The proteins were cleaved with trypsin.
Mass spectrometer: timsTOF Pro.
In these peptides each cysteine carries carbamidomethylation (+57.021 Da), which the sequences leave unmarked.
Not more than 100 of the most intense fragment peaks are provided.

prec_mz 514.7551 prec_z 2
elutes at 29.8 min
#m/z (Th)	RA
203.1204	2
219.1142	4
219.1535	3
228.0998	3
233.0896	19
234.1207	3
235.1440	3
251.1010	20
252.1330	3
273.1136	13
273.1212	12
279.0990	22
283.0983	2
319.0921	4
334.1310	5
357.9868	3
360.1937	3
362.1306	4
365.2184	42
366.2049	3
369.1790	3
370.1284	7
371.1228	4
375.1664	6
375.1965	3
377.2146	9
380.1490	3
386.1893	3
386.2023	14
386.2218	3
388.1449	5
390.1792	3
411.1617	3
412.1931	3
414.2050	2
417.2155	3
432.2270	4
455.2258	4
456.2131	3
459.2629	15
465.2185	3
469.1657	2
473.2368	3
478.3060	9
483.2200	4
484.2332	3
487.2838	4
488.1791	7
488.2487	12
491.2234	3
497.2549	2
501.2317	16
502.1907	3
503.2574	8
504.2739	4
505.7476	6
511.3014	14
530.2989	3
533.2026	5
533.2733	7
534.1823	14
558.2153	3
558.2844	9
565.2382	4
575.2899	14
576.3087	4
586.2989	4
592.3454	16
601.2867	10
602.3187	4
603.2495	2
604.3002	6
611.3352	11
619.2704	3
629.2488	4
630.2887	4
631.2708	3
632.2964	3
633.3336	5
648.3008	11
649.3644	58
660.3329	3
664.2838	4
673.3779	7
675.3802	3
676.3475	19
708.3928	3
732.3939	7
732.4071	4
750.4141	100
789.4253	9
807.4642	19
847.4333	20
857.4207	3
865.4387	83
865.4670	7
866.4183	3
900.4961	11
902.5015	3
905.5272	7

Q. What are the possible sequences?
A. YDTGNIFAK
Chance of being right: 99%

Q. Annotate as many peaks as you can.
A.
mz,ion
750.4141,y7
865.4387,y8
649.3644,y6
365.2184,y3
279.0990,b2
847.4333,y8-18
251.1010,a2
592.3454,y5
386.2023,int TGNI
534.1823,b5-17
273.1212,int TGN
478.3060,y4
505.7476,prec-18^2+
388.1449,int DTGN
533.2026,b5-18
664.2838,b6
362.1306,b3-18
432.2270,int GNIF
219.1142,int FA
732.4071,y7-18
380.1490,b3

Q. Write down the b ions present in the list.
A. b2, b3 and b6.